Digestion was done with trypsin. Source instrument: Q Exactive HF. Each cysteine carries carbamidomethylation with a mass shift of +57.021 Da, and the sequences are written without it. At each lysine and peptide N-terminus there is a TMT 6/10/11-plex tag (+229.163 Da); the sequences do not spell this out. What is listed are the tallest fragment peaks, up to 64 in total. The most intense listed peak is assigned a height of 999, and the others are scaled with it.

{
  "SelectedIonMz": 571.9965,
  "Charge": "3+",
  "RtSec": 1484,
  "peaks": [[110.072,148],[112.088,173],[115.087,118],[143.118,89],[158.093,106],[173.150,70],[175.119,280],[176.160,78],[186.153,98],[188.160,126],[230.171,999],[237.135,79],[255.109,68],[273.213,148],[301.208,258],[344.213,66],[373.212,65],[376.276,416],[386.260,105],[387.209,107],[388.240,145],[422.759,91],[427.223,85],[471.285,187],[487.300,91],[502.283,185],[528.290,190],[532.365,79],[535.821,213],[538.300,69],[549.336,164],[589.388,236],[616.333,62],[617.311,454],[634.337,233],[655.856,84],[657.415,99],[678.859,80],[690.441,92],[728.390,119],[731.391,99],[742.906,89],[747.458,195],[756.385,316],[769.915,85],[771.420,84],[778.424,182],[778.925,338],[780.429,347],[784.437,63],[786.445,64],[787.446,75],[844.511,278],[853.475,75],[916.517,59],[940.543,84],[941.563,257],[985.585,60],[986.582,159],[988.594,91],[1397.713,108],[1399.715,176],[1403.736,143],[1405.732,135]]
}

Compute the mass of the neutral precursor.
From (m/z − 1.00728) × 3 we get 1712.968 Da.

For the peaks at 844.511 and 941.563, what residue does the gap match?
The gap comes to 97.052. The residue that fits is proline (P), residue mass 97.053.

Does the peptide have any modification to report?
No, none.

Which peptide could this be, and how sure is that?
ASNDRPPGTGGVK (confidence 99%)

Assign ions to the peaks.
376.276,y(1)+
532.365,y(3)+
589.388,y(4)+
690.441,y(5)+
747.458,y(6)+
844.511,y(7)+
422.759,y(7)++
941.563,y(8)+
471.285,y(8)++
549.336,y(9)++
301.208,b(1)+
388.240,b(2)+
502.283,b(3)+
617.311,b(4)+
387.209,b(5)++
756.385,b(5)-NH3+
427.223,b(6)-NH3++
273.213,a(1)+
112.088,Imm-R-NH3
230.171,intact tag

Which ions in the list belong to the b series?
b1, b2, b3, b4 and b5.